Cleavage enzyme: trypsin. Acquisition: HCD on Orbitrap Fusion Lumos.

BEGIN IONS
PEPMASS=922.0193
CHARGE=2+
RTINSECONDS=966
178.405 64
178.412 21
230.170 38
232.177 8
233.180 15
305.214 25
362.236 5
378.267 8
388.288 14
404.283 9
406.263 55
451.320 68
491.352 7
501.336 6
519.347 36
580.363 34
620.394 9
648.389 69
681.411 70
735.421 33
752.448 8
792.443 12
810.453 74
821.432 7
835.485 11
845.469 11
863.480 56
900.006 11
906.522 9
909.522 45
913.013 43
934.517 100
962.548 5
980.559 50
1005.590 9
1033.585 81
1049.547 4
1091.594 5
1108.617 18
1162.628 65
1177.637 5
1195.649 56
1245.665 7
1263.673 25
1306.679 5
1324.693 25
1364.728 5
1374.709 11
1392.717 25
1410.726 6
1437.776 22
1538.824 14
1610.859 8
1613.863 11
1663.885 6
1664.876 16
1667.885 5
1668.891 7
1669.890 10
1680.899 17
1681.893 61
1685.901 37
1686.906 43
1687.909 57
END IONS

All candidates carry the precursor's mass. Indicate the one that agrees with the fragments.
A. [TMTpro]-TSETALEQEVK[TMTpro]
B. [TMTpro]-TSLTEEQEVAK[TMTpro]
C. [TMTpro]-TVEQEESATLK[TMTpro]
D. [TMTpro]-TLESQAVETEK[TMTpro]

The answer is D.

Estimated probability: 99%
Ion assignments: 305.214 (whole tag), 378.267 (a1), 406.263 (b1), 451.320 (y1), 491.352 (a2), 501.336 (b2-H2O), 519.347 (b2), 580.363 (y2), 620.394 (a3), 648.389 (b3), 681.411 (y3), 735.421 (b4), 792.443 (y4-H2O), 810.453 (y4), 835.485 (a5), 845.469 (b5-H2O), 863.480 (b5), 906.522 (a6), 909.522 (y5), 913.013 (parent-H2O++), 934.517 (b6), 962.548 (y6-H2O), 980.559 (y6), 1005.590 (a7), 1033.585 (b7), 1091.594 (y7-NH3), 1108.617 (y7), 1162.628 (b8), 1177.637 (y8-H2O), 1195.649 (y8), 1245.665 (b9-H2O), 1263.673 (b9), 1306.679 (y9-H2O), 1324.693 (y9), 1364.728 (a10), 1374.709 (b10-H2O), 1392.717 (b10), 1437.776 (y10)